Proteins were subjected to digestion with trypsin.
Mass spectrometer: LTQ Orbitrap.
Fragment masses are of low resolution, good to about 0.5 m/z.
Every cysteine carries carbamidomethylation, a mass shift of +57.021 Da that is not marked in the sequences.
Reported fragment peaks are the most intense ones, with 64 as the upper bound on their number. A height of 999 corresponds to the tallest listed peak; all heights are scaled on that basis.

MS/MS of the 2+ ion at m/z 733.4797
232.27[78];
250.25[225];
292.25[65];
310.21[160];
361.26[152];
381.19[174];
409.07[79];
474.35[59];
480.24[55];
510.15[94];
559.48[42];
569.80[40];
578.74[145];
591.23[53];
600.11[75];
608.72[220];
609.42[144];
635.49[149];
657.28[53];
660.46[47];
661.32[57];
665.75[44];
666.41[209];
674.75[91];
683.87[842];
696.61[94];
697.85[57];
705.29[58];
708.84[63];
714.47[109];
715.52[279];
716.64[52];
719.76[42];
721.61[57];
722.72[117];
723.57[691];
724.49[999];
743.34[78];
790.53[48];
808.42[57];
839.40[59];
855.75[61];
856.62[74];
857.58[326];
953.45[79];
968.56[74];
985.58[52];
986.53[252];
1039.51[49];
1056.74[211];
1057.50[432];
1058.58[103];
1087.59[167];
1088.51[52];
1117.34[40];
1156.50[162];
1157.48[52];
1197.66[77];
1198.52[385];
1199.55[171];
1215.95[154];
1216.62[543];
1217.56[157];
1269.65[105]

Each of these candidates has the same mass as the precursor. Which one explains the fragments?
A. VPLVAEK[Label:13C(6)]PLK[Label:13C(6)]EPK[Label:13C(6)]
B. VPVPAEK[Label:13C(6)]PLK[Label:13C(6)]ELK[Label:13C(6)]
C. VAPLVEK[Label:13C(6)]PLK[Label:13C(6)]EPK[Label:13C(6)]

The peptide is VPLVAEK[Label:13C(6)]PLK[Label:13C(6)]EPK[Label:13C(6)] (A).

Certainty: very strong
Annotated peaks:
250.25 y2
723.57 y6
857.58 y7
986.53 y8
1057.50 y9
1156.50 y10
578.74 y10^2
1269.65 y11
635.49 y11^2
683.87 y12^2
310.21 b3
409.07 b4
480.24 b5
743.34 b7
953.45 b9
1087.59 b10
1216.62 b11
361.26 y3-18
705.29 y6-18
839.40 y7-18
968.56 y8-18
1039.51 y9-18
292.25 b3-18
591.23 b6-18
381.19 a4
715.52 a7
609.42 b6 or y5-17
724.49 parent-18^2
1058.58 y9+i
1088.51 b10+i
1157.48 y10+i
1217.56 b11+i